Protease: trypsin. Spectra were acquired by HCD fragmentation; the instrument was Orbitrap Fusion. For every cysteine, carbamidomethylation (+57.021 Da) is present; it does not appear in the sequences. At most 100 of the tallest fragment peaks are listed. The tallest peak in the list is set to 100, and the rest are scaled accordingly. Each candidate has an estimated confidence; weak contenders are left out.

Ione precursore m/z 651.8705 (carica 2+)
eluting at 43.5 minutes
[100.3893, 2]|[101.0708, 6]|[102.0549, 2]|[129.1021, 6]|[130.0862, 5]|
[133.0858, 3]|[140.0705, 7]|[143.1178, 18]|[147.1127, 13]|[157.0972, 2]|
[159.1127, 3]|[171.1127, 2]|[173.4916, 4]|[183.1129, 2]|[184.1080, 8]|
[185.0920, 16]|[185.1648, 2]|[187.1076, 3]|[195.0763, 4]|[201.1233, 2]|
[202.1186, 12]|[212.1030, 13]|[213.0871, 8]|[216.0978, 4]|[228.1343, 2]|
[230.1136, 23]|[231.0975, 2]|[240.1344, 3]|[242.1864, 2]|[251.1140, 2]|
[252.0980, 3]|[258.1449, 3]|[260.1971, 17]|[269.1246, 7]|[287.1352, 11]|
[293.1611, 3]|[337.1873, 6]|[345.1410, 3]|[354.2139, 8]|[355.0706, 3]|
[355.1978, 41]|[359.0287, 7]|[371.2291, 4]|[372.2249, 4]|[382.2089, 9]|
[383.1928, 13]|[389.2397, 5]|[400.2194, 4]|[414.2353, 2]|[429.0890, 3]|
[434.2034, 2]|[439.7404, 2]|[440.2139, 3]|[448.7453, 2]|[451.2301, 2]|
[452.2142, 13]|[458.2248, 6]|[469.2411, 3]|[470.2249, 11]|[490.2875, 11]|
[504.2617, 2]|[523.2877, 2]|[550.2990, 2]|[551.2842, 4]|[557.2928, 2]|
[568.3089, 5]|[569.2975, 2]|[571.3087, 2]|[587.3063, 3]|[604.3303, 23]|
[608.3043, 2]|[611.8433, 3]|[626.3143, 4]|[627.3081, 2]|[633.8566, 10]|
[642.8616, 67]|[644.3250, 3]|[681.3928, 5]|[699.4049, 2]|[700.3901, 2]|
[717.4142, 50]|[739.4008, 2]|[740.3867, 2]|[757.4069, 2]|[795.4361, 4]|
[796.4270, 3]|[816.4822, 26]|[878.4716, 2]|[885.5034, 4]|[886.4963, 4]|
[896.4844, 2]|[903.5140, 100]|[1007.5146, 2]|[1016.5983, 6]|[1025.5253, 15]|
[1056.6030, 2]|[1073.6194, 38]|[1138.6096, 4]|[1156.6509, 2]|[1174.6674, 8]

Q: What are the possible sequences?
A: QTGISVLNTEIK (prob. 99%)

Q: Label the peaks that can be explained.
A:
* 147.1127 = y1+
* 260.1971 = y2+
* 389.2397 = y3+
* 490.2875 = y4+
* 604.3303 = y5+
* 717.4142 = y6+
* 816.4822 = y7+
* 903.5140 = y8+
* 1016.5983 = y9+
* 1073.6194 = y10+
* 1174.6674 = y11+
* 230.1136 = b2+
* 287.1352 = b3+
* 400.2194 = b4+
* 699.4049 = b7+
* 129.1021 = y1-H2O+
* 130.0862 = y1-NH3+
* 242.1864 = y2-H2O+
* 371.2291 = y3-H2O+
* 587.3063 = y5-NH3+
* 700.3901 = y6-NH3+
* 885.5034 = y8-H2O+
* 886.4963 = y8-NH3+
* 1056.6030 = y10-NH3+
* 1156.6509 = y11-H2O+
* 212.1030 = b2-H2O+
* 213.0871 = b2-NH3+
* 269.1246 = b3-H2O+
* 382.2089 = b4-H2O+
* 383.1928 = b4-NH3+
* 469.2411 = b5-H2O+
* 470.2249 = b5-NH3+
* 568.3089 = b6-H2O+
* 569.2975 = b6-NH3+
* 681.3928 = b7-H2O+
* 795.4361 = b8-H2O+
* 796.4270 = b8-NH3+
* 896.4844 = b9-H2O+
* 1025.5253 = b10-H2O+
* 1138.6096 = b11-H2O+
* 101.0708 = a1+
* 202.1186 = a2+
* 372.2249 = a4+
* 642.8616 = precursor-H2O++
* 143.1178 = int. GI-CO
* 159.1127 = int. SV-CO
* 171.1127 = int. GI
* 183.1129 = int. IS-H2O
* 187.1076 = int. SV
* 201.1233 = int. IS
* 216.0978 = int. NT
* 228.1343 = int. LN
* 231.0975 = int. TE
* 240.1344 = int. GIS-H2O
* 258.1449 = int. GIS
* 345.1410 = int. NTE
* 414.2353 = int. SVLN
* 458.2248 = int. LNTE
* 102.0549 = imm. E

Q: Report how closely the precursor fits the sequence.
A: The calculated m/z comes out at 651.8668, for an error of +5.7 ppm.

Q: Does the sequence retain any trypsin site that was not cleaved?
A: No site was missed.